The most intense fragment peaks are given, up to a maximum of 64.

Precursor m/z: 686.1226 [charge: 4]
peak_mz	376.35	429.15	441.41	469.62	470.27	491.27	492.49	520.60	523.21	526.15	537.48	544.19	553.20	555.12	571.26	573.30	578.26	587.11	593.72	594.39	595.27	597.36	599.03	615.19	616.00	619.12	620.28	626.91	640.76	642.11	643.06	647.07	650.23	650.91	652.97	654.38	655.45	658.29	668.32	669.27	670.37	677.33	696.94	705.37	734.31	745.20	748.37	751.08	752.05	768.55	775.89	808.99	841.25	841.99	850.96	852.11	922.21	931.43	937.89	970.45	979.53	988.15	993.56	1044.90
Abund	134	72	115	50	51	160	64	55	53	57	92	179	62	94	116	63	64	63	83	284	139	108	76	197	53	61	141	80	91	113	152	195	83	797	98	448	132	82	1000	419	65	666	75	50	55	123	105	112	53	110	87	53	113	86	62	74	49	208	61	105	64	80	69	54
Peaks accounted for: y3 = 654.38, y15^2 = 931.43, y2 = 491.27, y1 = 376.35, b5 = 768.55, b17^2 = 988.15, y13^2 = 852.11
Call: (tmt)-LLAQLLGTSEEDSMVGTLYDK(tmt)
Match confidence: probable, 90%
Competing matches: none found
Modifications: a TMT 6/10/11-plex tag on the N-terminus and a TMT 6/10/11-plex tag on K21 | Calculated monoisotopic mass: 2740.4610 Da | Matched intensity: 14% | Bond coverage: 7 of 20

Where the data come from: Sample source (organism): Homo sapiens. The sample: fraction: 5. Proteolysis: trypsin. These are CID spectra acquired on Orbitrap Fusion Lumos. Low-resolution MS/MS; allow 0.5 m/z on fragment masses.